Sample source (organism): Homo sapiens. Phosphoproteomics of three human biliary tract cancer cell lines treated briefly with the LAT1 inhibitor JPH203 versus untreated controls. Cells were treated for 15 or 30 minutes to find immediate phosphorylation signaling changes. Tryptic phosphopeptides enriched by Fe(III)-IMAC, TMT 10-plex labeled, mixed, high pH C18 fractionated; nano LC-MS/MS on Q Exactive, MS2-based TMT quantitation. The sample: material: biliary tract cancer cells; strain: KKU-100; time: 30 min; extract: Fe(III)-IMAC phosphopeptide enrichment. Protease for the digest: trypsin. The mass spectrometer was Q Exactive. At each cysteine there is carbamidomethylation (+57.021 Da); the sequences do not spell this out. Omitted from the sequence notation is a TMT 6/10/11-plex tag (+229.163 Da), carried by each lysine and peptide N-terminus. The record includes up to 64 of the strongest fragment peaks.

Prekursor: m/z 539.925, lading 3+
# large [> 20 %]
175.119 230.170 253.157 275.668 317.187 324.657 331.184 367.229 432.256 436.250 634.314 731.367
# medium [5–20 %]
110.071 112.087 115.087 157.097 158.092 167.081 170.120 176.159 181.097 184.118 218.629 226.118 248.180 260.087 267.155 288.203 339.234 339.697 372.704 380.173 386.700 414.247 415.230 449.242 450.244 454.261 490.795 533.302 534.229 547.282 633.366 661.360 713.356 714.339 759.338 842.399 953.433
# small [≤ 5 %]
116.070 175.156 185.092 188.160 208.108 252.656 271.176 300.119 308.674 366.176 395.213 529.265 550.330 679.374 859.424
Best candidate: HS(ph)PQQPSN(deam)GSLR (90%)
Calculated mass: 1616.7511 Da; Matched intensity: 60%; Bond coverage: 9 of 11; Organism: Homo sapiens; Residues the ladder does not order: P3-Q4, G9-S10
Peak identities: {"y(1)": 175.119, "y(2)": 288.203, "y(4)": 432.256, "y(5)": 547.282, "y(6)": 634.314, "y(7)": 731.367, "y(8)": 859.424, "b(1)": 367.229, "b(1)++": 184.118, "b(2)": 534.229, "b(4)": 759.338, "b(4)++": 380.173, "y(1)-NH3": 158.092, "y(2)-NH3": 271.176, "y(4)-H2O": 414.247, "y(4)-NH3": 415.230, "y(7)-H2O": 713.356, "y(7)-NH3": 714.339, "y(8)-NH3": 842.399, "b(2)-H3PO4": 436.250, "b(2)-H3PO4++": 218.629, "b(3)-H3PO4": 533.302, "b(3)-H3PO4++": 267.155, "b(4)-H3PO4": 661.360, "b(4)-H3PO4++": 331.184, "b(5)-H3PO4++": 395.213, "a(1)": 339.234, "PS-CO internal": 157.097, "PS-H2O internal": 167.081, "PS internal": 185.092, "PQ internal": 226.118, "SN(deam)G internal": 260.087, "PSN(deam) internal": 300.119, "imm. H": 110.071, "imm. R-NH3": 112.087, "whole tag": 230.170}